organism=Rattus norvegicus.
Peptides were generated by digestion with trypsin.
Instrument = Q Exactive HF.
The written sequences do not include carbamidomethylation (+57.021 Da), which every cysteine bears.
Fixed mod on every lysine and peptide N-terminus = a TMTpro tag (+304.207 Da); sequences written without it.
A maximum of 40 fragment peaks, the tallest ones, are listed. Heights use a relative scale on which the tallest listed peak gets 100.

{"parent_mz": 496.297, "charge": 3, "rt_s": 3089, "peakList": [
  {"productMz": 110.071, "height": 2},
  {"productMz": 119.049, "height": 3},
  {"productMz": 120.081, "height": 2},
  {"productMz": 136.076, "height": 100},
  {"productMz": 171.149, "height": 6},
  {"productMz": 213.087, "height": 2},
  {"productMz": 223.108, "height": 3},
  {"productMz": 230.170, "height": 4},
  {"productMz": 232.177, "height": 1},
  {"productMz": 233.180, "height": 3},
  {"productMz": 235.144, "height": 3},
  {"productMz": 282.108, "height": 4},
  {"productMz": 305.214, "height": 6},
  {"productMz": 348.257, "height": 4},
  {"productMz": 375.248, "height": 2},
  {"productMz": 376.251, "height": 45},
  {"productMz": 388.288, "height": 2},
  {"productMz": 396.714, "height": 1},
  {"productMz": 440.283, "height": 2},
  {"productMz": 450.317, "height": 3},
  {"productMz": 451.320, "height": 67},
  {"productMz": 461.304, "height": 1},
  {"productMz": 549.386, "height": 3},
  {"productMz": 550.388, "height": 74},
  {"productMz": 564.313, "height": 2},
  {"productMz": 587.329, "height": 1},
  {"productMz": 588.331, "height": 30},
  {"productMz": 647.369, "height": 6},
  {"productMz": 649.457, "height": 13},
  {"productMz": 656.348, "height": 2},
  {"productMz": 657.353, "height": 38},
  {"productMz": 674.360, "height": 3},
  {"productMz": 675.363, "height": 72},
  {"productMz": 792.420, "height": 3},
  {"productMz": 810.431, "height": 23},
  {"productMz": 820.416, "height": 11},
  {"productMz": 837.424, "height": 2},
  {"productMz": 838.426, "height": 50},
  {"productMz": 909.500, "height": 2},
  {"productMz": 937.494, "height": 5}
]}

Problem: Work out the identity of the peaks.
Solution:
136.076 → imm. Y
213.087 → int PD
305.214 → cleaved tag
348.257 → a1
376.251 → b1
451.320 → y1
550.388 → y2
588.331 → b3
647.369 → a4
649.457 → y3
657.353 → b4-H2O
675.363 → b4
810.431 → a5
820.416 → b5-H2O
838.426 → b5
909.500 → a6
937.494 → b6

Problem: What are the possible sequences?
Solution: APDSYVVK
Confidence in the match: very high, 99%
Not ruled out: none close

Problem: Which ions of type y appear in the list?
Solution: y1, y2 and y3.

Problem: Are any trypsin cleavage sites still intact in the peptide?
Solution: Missed cleavages: none.

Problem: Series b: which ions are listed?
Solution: b1, b3, b4, b5 and b6.